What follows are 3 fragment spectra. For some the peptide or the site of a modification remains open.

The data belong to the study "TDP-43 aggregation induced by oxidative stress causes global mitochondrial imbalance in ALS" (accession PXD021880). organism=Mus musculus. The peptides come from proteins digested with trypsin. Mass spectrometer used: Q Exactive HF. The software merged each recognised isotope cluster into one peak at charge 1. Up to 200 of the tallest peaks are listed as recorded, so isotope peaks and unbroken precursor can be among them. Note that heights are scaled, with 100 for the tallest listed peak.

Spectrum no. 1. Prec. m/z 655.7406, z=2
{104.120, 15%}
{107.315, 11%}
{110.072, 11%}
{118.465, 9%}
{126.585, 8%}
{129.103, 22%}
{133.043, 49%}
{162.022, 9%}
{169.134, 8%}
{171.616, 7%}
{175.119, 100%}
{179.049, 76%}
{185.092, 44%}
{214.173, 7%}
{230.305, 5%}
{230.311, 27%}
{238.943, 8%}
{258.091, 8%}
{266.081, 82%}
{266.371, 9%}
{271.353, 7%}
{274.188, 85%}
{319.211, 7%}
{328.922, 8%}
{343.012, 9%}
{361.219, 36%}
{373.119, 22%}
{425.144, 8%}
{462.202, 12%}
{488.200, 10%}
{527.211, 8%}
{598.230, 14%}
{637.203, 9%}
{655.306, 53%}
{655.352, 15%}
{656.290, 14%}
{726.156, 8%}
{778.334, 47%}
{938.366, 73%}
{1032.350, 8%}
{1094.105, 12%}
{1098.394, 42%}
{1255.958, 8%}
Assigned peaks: 179.05: y1 | 266.08: y2 | 462.20: y4 | 778.33: y6 | 938.37: y7 | 1098.39: y8 | 598.23: y9++ | 373.12: b3 | 425.14: b6++ | 185.09: a2 | 258.09: internal-PC[+57.0215] | 637.20: internal-C[+57.0215]C[+57.0215]C[+57.0215]R | 133.04: imm(C(cam))
Sequence: DPC[+57.0215]C[+57.0215]C[+57.0215]RPVSC[+57.0215], very high, 99%
Modified residues: carbamidomethylation on C3, carbamidomethylation on C4, carbamidomethylation on C5 and carbamidomethylation on C10; Cleavages seen: 7 of 9

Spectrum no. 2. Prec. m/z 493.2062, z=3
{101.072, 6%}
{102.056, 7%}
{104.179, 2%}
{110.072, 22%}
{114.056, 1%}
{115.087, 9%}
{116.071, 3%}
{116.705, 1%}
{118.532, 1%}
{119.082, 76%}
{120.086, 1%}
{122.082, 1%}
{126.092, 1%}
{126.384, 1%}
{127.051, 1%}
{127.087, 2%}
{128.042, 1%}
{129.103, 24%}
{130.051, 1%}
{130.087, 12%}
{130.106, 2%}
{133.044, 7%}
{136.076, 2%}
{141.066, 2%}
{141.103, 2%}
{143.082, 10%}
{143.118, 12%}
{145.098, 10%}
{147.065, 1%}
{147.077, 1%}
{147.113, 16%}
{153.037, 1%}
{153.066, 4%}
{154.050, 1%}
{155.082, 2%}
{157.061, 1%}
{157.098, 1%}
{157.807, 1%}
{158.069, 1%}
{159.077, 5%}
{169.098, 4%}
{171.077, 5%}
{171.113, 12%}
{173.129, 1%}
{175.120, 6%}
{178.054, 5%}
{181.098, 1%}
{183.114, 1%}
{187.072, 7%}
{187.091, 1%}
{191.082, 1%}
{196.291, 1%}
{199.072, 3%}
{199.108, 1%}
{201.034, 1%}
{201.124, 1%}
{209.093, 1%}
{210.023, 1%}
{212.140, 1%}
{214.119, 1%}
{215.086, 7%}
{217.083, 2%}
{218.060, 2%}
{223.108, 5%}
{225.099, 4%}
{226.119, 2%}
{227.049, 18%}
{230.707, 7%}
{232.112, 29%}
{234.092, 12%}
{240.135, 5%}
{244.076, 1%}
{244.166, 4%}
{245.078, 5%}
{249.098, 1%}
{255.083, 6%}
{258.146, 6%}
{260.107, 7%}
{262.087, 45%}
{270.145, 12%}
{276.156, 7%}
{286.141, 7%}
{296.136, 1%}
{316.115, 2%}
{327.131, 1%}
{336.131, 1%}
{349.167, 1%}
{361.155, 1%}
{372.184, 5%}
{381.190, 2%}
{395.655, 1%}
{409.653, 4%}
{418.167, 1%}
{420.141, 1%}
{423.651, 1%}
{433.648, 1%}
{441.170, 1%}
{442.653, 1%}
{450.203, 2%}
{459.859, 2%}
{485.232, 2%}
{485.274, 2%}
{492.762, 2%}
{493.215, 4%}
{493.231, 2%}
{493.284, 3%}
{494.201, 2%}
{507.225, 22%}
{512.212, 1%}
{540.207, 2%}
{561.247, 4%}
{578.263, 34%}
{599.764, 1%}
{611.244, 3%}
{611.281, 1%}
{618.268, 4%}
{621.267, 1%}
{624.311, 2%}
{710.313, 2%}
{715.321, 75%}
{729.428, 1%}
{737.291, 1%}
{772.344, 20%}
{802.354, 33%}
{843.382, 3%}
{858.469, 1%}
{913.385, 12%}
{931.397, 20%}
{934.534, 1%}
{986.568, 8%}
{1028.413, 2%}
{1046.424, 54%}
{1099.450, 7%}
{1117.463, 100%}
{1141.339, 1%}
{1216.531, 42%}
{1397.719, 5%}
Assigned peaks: 147.11: y1 | 276.16: y2 | 450.20: y3 | 507.23: y4 | 578.26: y5 | 715.32: y6 | 802.35: y7 | 931.40: y8 | 1046.42: y9 | 1117.46: y10 | 1216.53: y11 | 262.09: b2 | 361.16: b3 | 1028.41: b10 | 129.10: y1-H2O | 130.09: y1-NH3 | 258.15: y2-H2O | 913.39: y8-H2O | 1099.45: y10-H2O | 599.76: y11-H2O++ | 244.08: b2-H2O | 234.09: a2 | 143.12: internal-VA-CO | 159.08: internal-AD-CO | 171.11: internal-VA | 187.07: internal-AD | 199.07: internal-ES-H2O | 217.08: internal-ES | 225.10: internal-SH | 232.11: internal-C[+57.0215]V-CO | 245.08: internal-DE | 260.11: internal-C[+57.0215]V | 286.14: internal-VAD | 296.14: internal-SHA | 316.12: internal-ADE | 102.06: imm(E) | 110.07: imm(H) | 133.04: imm(C(cam)) | 130.11: y1-H2O isotope
Sequence: TC[+57.0215]VADESHAGC[+71.0371]EK, high, 90%
Modified residues: carbamidomethylation on C2 and propionamide on C11; Cleavages seen: 11 of 12; Species: Bos taurus

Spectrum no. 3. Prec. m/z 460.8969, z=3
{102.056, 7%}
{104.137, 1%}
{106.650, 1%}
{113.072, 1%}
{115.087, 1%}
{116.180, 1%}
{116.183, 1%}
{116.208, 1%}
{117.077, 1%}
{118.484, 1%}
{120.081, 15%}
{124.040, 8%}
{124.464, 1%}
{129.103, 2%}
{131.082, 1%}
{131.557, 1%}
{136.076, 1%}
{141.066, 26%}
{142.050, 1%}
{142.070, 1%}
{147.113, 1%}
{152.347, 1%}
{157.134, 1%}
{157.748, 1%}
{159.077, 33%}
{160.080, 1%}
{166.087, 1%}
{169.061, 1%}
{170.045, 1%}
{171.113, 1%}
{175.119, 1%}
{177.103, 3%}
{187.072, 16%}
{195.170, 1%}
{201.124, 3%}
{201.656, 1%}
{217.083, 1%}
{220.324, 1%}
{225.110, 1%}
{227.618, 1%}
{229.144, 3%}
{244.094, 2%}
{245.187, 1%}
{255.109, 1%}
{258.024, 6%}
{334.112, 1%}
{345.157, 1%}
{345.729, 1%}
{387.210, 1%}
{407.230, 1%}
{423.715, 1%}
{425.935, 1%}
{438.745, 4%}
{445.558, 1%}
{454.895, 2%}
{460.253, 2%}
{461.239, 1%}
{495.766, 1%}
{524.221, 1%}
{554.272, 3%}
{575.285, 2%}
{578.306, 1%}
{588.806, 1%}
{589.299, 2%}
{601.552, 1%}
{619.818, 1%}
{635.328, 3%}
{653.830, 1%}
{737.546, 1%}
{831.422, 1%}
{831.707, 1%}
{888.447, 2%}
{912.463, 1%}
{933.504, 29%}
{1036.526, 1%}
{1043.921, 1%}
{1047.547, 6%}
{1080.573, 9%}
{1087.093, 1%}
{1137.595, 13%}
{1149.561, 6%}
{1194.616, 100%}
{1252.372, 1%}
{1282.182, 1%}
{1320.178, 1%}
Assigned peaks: no ion series assigned
Sequence: no reliable match